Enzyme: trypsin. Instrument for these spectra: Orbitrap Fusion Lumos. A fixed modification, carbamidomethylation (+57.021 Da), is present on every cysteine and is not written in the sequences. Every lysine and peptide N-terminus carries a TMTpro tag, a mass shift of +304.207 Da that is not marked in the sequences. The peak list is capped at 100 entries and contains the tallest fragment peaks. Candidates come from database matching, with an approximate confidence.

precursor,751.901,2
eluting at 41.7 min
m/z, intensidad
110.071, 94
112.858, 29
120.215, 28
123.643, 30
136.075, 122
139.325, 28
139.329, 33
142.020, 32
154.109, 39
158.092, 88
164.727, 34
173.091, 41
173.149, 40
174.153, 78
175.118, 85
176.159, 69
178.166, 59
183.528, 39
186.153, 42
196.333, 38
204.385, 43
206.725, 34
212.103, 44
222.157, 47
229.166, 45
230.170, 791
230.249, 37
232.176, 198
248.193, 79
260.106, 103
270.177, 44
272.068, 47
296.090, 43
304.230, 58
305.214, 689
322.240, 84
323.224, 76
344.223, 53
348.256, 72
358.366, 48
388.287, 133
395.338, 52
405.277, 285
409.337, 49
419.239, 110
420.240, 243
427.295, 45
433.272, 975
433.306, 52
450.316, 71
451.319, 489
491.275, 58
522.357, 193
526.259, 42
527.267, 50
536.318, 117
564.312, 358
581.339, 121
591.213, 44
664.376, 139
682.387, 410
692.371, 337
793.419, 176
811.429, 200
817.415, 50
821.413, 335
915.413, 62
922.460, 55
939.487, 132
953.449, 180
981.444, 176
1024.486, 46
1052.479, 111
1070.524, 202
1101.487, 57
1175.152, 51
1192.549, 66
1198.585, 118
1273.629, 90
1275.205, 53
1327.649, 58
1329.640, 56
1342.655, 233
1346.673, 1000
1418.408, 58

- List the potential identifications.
  QMQECAK - 99%

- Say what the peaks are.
  internal-MQ 260.106, whole tag 305.214, a(1) 405.277, b(1) 433.272, y(1)-H2O 433.306, y(1) 451.319, y(2) 522.357, a(2) 536.318, b(2) 564.312, a(3) 664.376, y(3) 682.387, b(3) 692.371, y(4)-H2O 793.419, y(4) 811.429, b(4) 821.413, y(5)-NH3 922.460, y(5) 939.487, a(5) 953.449, b(5) 981.444, a(6) 1024.486, b(6) 1052.479, y(6) 1070.524

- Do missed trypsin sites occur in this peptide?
  No site was missed.